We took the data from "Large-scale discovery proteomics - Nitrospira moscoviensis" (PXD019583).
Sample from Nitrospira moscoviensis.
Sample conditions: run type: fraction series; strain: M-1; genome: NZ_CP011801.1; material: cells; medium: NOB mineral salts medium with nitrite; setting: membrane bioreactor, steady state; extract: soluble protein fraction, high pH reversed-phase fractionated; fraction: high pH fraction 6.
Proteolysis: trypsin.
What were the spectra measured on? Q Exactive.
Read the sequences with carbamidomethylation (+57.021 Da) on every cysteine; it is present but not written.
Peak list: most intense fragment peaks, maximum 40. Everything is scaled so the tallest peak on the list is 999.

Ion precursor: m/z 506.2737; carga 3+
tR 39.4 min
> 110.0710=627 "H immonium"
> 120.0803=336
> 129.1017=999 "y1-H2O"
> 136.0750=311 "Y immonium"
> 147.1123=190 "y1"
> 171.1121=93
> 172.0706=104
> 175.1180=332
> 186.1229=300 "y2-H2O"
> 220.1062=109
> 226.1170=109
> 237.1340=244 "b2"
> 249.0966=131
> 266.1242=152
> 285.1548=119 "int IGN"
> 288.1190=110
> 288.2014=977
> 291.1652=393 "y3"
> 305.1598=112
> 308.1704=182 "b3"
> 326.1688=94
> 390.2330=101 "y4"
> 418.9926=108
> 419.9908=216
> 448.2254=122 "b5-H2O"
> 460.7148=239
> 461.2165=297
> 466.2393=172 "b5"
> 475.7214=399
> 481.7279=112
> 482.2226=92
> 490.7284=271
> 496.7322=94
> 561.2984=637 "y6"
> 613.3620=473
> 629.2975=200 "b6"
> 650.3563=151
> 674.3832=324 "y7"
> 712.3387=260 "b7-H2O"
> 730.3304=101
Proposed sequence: VHATGYTIIGNVSGK - 0.99
Mods: none
Elemental formula: C67H109N19O21
Mass error: -3.5 ppm
Matched intensity: 50%
Backbone bonds with an ion: 9 of 14
From protein: Nitrogen regulatory protein P-II (glnB, A0A0K2GJU3)
Protein positions: 31-45
Precursor neutral mass: 1515.799 Da
Order taken from the database: V1-H2, T4-G5, T7-I8, G10-N11, S13-G14